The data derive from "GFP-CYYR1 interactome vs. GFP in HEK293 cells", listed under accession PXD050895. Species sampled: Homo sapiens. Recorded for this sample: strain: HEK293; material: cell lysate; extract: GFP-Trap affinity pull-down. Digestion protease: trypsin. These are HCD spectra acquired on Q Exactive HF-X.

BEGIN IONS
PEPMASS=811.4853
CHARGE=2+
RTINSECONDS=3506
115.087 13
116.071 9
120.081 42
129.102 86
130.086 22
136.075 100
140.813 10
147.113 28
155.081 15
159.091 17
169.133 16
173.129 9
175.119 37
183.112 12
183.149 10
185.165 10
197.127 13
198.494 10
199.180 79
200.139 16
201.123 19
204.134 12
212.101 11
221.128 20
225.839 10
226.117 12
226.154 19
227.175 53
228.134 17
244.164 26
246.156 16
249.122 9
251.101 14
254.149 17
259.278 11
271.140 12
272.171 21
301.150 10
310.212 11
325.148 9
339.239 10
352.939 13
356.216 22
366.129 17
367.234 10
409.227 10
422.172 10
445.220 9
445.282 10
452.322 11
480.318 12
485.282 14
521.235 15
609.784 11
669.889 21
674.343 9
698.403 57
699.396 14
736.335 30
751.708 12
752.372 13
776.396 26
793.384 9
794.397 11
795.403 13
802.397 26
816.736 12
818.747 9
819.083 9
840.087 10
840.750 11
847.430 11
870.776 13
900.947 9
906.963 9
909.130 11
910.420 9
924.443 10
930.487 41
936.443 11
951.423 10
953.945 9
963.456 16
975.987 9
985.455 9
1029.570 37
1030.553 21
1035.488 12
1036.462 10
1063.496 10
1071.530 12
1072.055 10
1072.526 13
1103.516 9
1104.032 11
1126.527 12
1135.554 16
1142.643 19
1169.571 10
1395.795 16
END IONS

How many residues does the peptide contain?
Peptide length = 15 residues.

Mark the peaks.
y_1 (175.119), y_2 (246.156), y_6 (674.343), y_7 (802.397), y_8 (930.487), y_9 (1029.570), y_10 (1142.643), y_12(2+) (669.889), y_13 (1395.795), y_13(2+) (698.403), b_2 (227.175), b_5 (480.318), a_2 (199.180), a_5 (452.322), internal GPV (254.149), internal PVL (310.212), internal LGPV (367.234)

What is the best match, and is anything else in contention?
LLGPVLVKQELGEAR - near certain, 99%
Likely also present: AKTGGAYGEDLGADYNLSQVCDGK (3+, m/z 811.37): y_1 (147.113), b_2 (200.139), y_2 (204.134), y_4 (422.172), y_5 (521.235), y_9 (963.456), b_11 (1063.496)